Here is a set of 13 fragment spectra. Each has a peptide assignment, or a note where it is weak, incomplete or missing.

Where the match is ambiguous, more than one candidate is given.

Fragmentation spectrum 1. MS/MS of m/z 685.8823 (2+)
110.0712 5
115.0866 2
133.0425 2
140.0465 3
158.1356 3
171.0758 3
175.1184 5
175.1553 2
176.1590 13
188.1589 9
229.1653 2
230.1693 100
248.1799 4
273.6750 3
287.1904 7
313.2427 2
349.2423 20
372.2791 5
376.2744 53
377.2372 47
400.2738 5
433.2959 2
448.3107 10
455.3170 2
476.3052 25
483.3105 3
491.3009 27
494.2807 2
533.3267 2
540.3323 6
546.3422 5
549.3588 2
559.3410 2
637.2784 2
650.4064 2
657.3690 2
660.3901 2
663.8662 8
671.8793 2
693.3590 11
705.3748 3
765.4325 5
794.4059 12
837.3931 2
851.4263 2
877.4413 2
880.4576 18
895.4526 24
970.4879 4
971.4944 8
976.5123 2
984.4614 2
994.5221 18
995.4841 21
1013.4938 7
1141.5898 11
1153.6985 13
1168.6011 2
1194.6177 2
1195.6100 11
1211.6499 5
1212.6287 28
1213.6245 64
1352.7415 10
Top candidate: (tmt)-FVTTSDDK(tmt) 0.98
PTMs: a TMT 6/10/11-plex tag on the N-terminus and a TMT 6/10/11-plex tag on K8
Observed mass: 1369.750 Da
Fragment assignments:
y1 376.2744
y2 491.3009
y4 693.3590
y5 794.4059
y6 895.4526
y7 994.5221
b1 377.2372
b2 476.3052
b5 765.4325
b6 880.4576
b7 995.4841
y6-H2O 877.4413
y7-H2O 976.5123
b3-H2O 559.3410
b4-H2O 660.3901
a1 349.2423
a2 448.3107
a3 549.3588
intact tag 230.1693

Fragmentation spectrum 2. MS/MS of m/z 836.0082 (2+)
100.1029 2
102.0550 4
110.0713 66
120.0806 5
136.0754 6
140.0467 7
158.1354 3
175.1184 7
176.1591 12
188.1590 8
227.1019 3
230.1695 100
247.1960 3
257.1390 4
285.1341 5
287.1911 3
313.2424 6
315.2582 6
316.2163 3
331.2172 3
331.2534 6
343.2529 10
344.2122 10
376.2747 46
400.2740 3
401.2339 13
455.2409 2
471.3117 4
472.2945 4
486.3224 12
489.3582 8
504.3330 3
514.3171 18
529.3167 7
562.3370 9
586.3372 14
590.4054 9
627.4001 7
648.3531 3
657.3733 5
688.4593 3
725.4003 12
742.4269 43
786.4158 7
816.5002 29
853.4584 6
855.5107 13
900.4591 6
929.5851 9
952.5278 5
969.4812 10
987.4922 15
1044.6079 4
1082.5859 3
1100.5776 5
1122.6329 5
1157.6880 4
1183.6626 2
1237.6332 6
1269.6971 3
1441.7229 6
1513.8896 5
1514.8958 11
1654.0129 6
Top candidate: (tmt)-NGIIDIPETIK(tmt) 0.99
PTMs: a TMT 6/10/11-plex tag on the N-terminus and a TMT 6/10/11-plex tag on K11
Observed mass: 1670.002 Da
Fragment assignments:
y1 376.2747
y2 489.3582
y3 590.4054
y5 816.5002
y6 929.5851
y7 1044.6079
y8 1157.6880
b1 344.2122
b2 401.2339
b3 514.3171
b4 627.4001
b5 742.4269
b6 855.5107
b5-NH3 725.4003
a1 316.2163
a3 486.3224
imm(E) 102.0550
intact tag 230.1695

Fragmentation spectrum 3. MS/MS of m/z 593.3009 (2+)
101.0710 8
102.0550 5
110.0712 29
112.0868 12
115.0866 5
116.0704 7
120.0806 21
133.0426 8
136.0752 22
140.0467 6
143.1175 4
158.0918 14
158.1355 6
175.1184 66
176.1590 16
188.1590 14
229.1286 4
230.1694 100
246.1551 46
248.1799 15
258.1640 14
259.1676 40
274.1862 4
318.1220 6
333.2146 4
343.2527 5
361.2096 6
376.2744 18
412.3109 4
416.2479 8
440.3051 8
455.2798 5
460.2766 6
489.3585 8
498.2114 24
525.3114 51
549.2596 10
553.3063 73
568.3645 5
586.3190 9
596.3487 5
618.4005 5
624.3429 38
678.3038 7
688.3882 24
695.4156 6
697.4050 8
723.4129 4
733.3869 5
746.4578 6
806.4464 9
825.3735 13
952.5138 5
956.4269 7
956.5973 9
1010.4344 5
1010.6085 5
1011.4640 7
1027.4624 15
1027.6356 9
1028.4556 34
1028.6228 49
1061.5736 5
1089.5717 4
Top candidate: (tmt)-MVLDYC(cam)R 0.30
Observed mass: 1184.587 Da
Fragment assignments:
y1 175.1184
y3 498.2114
b1 361.2096
b2 460.2766
b4 688.3882
y1-NH3 158.0918
y2-NH3 318.1220
a1 333.2146
imm(R-NH3) 112.0868
imm(C(cam)) 133.0426
imm(Y) 136.0752
intact tag 230.1694

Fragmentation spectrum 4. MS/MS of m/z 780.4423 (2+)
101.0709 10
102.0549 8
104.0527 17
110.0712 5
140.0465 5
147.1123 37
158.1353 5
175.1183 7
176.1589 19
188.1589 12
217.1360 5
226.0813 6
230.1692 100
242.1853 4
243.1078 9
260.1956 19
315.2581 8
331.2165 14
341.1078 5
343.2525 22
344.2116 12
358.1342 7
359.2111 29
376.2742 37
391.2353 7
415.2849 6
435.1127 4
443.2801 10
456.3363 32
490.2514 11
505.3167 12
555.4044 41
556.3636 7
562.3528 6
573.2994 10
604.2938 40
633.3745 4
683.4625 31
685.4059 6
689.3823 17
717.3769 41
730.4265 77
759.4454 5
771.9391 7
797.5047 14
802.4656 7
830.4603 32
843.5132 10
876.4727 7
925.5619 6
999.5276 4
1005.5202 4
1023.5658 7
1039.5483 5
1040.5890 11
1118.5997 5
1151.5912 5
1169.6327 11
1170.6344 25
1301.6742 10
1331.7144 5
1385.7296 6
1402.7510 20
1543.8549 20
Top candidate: (tmt)-EMNLLPQEK(tmt) 0.90
PTMs: a TMT 6/10/11-plex tag on the N-terminus and a TMT 6/10/11-plex tag on K9
Observed mass: 1558.870 Da
Fragment assignments:
y1 376.2742
y2 505.3167
y3 633.3745
y4 730.4265
y5 843.5132
b1 359.2111
b2 490.2514
b3 604.2938
b4 717.3769
b5 830.4603
a1 331.2165
a4 689.3823
a5 802.4656
imm(Q) 101.0709
imm(E) 102.0549
imm(M) 104.0527
intact tag 230.1692

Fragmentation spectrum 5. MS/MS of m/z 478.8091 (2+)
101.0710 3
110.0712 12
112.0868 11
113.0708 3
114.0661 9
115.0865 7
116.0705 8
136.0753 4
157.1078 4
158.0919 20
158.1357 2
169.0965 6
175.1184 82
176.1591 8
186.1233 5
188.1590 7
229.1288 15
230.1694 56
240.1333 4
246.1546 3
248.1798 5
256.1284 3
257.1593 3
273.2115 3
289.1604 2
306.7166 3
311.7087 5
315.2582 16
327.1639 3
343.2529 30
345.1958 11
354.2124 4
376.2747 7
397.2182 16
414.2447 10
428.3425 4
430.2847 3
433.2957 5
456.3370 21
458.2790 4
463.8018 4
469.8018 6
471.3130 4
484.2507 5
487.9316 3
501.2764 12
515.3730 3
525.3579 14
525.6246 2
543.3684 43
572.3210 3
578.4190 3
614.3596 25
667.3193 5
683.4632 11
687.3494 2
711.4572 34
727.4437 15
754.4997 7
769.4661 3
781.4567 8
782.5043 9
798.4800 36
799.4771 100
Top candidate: (tmt)-LISPAAR 0.75
Observed mass: 955.604 Da
Fragment assignments:
y1 175.1184
y2 246.1546
y4 414.2447
y5 501.2764
y6 614.3596
b1 343.2529
b2 456.3370
b3 543.3684
b5 711.4572
y1-H2O 157.1078
y1-NH3 158.0919
y2-NH3 229.1288
y4-NH3 397.2182
y5-NH3 484.2507
b3-H2O 525.3579
a1 315.2582
a2 428.3425
a3 515.3730
a5 683.4632
p-H2O++ 469.8018
int. PA 169.0965
int. PAA 240.1333
int. SPA 256.1284
int. SPAA 327.1639
imm(R-NH3) 112.0868
intact tag 230.1694

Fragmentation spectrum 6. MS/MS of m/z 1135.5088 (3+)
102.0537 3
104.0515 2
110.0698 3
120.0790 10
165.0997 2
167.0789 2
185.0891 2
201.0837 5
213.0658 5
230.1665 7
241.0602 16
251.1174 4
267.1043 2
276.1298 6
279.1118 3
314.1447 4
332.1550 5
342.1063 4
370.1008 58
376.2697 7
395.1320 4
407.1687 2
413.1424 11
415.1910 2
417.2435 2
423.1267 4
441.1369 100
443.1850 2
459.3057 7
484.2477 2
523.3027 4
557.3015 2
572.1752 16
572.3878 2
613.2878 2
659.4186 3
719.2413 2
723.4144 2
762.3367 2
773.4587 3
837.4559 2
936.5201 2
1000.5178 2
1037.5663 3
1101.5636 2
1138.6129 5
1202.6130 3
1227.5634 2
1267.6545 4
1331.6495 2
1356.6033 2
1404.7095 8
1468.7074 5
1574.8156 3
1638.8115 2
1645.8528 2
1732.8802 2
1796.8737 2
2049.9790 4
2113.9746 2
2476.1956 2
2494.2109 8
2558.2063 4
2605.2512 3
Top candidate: no peptide assigned
Observed mass: 3403.505 Da

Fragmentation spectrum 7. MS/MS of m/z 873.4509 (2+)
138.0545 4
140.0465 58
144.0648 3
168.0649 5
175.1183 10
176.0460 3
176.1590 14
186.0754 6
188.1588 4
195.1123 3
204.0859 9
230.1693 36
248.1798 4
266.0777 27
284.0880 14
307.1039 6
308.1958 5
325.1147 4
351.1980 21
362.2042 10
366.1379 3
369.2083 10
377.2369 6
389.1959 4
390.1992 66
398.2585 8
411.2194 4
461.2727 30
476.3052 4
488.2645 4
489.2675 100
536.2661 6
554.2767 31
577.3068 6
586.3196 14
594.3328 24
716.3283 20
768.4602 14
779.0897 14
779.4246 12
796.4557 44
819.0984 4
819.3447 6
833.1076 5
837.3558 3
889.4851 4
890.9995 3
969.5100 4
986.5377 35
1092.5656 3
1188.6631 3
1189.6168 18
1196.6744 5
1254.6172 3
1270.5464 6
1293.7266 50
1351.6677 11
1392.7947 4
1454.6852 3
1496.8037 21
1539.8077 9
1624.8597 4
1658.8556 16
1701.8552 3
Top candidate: unknown
Observed mass: 1744.887 Da

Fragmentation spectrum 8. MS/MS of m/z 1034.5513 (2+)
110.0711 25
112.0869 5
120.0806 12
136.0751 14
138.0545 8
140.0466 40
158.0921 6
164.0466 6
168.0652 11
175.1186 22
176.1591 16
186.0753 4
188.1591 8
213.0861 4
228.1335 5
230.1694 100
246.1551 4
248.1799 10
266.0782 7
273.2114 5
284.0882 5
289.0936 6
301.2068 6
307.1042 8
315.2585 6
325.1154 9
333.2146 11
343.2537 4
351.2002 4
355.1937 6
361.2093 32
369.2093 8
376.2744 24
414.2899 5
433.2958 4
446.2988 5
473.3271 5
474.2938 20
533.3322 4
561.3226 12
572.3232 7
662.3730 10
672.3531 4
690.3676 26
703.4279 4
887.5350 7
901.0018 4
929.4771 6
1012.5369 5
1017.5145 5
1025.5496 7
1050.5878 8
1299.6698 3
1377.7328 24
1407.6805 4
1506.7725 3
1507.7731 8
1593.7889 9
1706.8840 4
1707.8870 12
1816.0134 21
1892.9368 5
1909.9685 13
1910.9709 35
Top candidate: none found
Observed mass: 2067.088 Da

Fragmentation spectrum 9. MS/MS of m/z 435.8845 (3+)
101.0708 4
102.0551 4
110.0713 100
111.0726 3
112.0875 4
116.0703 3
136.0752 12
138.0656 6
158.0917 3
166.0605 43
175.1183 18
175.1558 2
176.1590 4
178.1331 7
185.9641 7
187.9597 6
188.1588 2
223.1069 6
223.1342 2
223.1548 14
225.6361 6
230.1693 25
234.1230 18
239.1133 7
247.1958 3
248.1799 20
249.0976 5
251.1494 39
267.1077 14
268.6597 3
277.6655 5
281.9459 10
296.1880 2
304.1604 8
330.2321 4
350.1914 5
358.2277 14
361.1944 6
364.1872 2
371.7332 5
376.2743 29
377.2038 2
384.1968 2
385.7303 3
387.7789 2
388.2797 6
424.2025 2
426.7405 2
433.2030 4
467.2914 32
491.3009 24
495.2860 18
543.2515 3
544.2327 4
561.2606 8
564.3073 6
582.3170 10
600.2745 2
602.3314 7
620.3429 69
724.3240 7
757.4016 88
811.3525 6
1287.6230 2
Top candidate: (tmt)-QHSYQEER 0.99
PTMs: a TMT 6/10/11-plex tag on the N-terminus
Observed mass: 1304.632 Da
Fragment assignments:
y1 175.1183
y2 304.1604
y3 433.2030
y4 561.2606
y5 724.3240
y6 811.3525
b1 358.2277
b2 495.2860
b3 582.3170
y1-NH3 158.0917
y4-H2O 543.2515
y4-NH3 544.2327
b3-H2O 564.3073
b4-H2O++ 364.1872
a1 330.2321
a2 467.2914
imm(Q) 101.0708
imm(E) 102.0551
imm(H) 110.0713
imm(R-NH3) 112.0875
imm(Y) 136.0752
intact tag 230.1693

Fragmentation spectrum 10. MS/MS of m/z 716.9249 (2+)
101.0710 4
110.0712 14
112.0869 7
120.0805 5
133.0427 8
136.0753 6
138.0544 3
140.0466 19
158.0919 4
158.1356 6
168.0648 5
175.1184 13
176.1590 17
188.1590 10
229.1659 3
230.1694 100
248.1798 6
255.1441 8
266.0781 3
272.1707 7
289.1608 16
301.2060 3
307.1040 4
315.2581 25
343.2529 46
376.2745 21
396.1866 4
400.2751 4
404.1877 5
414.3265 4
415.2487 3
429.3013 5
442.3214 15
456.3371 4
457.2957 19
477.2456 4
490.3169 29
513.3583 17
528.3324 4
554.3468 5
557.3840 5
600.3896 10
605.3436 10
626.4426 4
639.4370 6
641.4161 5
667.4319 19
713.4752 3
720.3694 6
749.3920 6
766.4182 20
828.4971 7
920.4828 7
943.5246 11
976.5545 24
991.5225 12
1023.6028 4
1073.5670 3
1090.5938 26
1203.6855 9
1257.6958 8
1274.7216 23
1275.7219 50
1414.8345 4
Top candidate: (tmt)-LVASIDDNK(tmt) 0.98
PTMs: a TMT 6/10/11-plex tag on the N-terminus and a TMT 6/10/11-plex tag on K9
Observed mass: 1431.835 Da
Fragment assignments:
y1 376.2745
y2 490.3169
y3 605.3436
y4 720.3694
y6 920.4828
y7 991.5225
y8 1090.5938
b1 343.2529
b2 442.3214
b3 513.3583
b4 600.3896
b5 713.4752
b6 828.4971
b7 943.5246
y8-NH3 1073.5670
a1 315.2581
a2 414.3265
intact tag 230.1694

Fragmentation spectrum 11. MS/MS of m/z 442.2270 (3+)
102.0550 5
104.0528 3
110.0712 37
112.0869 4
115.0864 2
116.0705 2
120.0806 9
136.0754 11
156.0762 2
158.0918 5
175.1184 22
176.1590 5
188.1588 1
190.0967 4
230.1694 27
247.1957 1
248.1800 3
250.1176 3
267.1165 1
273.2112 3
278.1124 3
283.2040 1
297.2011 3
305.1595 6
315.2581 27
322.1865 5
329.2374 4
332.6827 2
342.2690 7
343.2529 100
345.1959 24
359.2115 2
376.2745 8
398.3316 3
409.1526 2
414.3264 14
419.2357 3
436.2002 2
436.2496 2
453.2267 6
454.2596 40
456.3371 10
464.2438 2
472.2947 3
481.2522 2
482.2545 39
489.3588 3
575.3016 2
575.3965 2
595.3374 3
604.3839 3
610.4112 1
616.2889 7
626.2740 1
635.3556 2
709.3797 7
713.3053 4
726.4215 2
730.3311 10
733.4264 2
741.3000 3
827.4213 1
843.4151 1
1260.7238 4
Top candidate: (tmt)-DHLNYMFR 0.99
PTMs: a TMT 6/10/11-plex tag on the N-terminus
Observed mass: 1323.659 Da
Fragment assignments:
y1 175.1184
y2 322.1865
y3 453.2267
y4 616.2889
y5 730.3311
y6 843.4151
b1 345.1959
b2 482.2545
b3 595.3374
b4 709.3797
y1-NH3 158.0918
y2-NH3 305.1595
y3-NH3 436.2002
y5-NH3 713.3053
b2-H2O 464.2438
a2 454.2596
int. NY-CO 250.1176
int. NY 278.1124
int. NYM 409.1526
imm(M) 104.0528
imm(H) 110.0712
imm(R-NH3) 112.0869
imm(F) 120.0806
imm(Y) 136.0754
intact tag 230.1694

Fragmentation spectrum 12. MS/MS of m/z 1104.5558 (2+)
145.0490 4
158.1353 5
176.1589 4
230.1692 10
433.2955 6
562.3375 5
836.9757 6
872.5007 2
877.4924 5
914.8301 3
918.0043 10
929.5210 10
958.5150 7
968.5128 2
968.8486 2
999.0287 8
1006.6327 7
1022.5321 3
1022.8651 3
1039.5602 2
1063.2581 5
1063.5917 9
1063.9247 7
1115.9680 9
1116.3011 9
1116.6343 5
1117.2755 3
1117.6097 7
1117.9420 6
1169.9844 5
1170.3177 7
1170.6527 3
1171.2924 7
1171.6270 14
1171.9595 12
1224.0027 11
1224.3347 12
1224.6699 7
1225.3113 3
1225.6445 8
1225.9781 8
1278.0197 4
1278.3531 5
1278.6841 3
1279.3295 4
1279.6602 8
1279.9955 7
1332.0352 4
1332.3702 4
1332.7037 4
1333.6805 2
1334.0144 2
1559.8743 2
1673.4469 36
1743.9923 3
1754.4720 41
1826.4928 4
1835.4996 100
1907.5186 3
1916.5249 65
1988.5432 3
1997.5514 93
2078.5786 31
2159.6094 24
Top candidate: unknown
Observed mass: 2207.097 Da

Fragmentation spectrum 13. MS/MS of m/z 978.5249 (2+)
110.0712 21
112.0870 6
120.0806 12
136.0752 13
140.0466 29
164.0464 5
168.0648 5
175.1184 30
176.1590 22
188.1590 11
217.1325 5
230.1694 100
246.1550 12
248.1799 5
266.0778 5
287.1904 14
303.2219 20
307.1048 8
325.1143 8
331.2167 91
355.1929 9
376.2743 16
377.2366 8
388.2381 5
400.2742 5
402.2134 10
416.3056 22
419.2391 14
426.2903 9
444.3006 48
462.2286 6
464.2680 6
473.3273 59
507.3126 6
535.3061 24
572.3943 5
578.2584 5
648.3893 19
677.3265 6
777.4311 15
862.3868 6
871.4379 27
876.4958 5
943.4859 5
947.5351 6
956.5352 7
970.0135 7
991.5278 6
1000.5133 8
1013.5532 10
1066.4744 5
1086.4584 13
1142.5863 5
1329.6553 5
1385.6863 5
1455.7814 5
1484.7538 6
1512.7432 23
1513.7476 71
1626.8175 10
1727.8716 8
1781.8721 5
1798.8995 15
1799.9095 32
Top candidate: (tmt)-TIPSGEEGPPPFVPFR 0.90
PTMs: a TMT 6/10/11-plex tag on the N-terminus
Observed mass: 1955.035 Da
Fragment assignments:
y1 175.1184
y3 419.2391
y8 956.5352
y9 1013.5532
y10 1142.5863
y14 1512.7432
b1 331.2167
b2 444.3006
b7 943.4859
b8 1000.5133
y3-NH3 402.2134
b2-H2O 426.2903
a1 303.2219
a2 416.3056
p-NH3++ 970.0135
imm(R-NH3) 112.0870
imm(F) 120.0806
intact tag 230.1694

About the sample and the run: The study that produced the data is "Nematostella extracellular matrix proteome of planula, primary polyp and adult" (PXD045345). Organism of origin: Nematostella vectensis. Protease for the digest: trypsin. Tandem mass spectra were obtained on Q Exactive.